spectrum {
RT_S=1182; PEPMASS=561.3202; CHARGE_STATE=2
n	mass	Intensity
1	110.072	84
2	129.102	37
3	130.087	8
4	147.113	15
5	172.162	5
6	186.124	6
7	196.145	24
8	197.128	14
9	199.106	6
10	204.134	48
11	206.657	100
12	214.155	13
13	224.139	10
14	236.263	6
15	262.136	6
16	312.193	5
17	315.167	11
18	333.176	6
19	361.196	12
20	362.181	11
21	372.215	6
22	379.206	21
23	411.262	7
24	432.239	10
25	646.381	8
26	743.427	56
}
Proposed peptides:
* QIHPTIVEGK, very strong, 99%
PTMs: none
Elemental formula: C50H84N14O15
Theoretical neutral mass: 1120.6241 Da
Precursor mass error: +1.6 ppm
Intensity explained: 71%
Bond coverage: 6 of 9
From protein: ABC transporter substrate-binding protein (PFDSM3638_00520, A0A5C0XMH1)
Taxon: Pyrococcus furiosus
Observed mass: 1120.626 Da
Fragment ions: 147.113 is y1; 204.134 is y2; 333.176 is y3; 432.239 is y4; 646.381 is y6; 743.427 is y7; 372.215 is y7++; 379.206 is b3; 129.102 is y1-H2O; 130.087 is y1-NH3; 186.124 is y2-H2O; 315.167 is y3-H2O; 224.139 is b2-H2O; 361.196 is b3-H2O; 362.181 is b3-NH3; 214.155 is a2; 199.106 is PT internal; 312.193 is PTI internal; 411.262 is PTIV internal; 110.072 is immonium H

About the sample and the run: In terms of species, the sample is from Pyrococcus furiosus. Structure-function study of archaeal RNA polymerase and Spt4/5 in Pyrococcus furiosus. Affinity purification-mass spectrometry compared His-tagged RNA polymerase (rpoD-tagged strain) pulldowns with a His-tag-only control strain to identify interacting proteins, four replicates each. Sample conditions: strain: HisOnly; material: His-tag affinity eluate from cell lysate; genotype: plasmid expressing 6xHis-tag only; treatment: pulldown bait: His-tag only (control); time: 12 hours growth; medium: half-strength SME with yeast extract, peptone, pyruvate; setting: 95 °C, anaerobic. Digestion of the proteins employed trypsin. Recorded on Q Exactive HF.